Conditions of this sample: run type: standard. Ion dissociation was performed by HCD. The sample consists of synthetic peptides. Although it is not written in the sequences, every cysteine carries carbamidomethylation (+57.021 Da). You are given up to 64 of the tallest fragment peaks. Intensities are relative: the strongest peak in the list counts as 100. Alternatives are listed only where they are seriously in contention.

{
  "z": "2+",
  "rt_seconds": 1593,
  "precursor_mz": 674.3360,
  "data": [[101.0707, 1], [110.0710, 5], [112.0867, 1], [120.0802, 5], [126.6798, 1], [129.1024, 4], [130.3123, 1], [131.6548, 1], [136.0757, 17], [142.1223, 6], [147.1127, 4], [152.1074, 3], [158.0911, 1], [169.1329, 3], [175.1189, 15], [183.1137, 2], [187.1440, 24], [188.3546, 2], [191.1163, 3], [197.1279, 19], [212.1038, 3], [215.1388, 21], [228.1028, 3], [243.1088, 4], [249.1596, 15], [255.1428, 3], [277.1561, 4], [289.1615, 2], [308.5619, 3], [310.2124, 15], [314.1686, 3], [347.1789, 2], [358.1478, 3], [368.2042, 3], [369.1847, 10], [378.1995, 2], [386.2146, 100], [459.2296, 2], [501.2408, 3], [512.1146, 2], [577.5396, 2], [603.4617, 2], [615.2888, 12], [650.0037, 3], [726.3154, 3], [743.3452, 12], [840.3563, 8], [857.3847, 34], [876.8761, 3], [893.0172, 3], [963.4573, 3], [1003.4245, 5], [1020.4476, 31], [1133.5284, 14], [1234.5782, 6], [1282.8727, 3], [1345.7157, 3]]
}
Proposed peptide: LTLYNQNDPNR, 0.99
Modifications: none | Elemental formula: C57H90N18O20 | Precursor mass error: -0.3 ppm | Backbone bonds with an ion: 10 of 10 | Order taken from the database: none
Peak labels:
ion	m/z
immonium Q	101.0707
immonium R-NH3	112.0867
immonium Y	136.0757
y1-NH3+	158.0911
y1+	175.1189
a2+	187.1440
b2-H2O+	197.1279
PN internal	212.1038
b2+	215.1388
NQ internal	243.1088
LY-CO internal	249.1596
LY internal	277.1561
y2+	289.1615
b3-H2O+	310.2124
y3-H2O+	368.2042
y3-NH3+	369.1847
TLY internal	378.1995
y3+	386.2146
y4+	501.2408
y5+	615.2888
y6-NH3+	726.3154
y6+	743.3452
y7-NH3+	840.3563
y7+	857.3847
y8-NH3+	1003.4245
y8+	1020.4476
y9+	1133.5284
y10+	1234.5782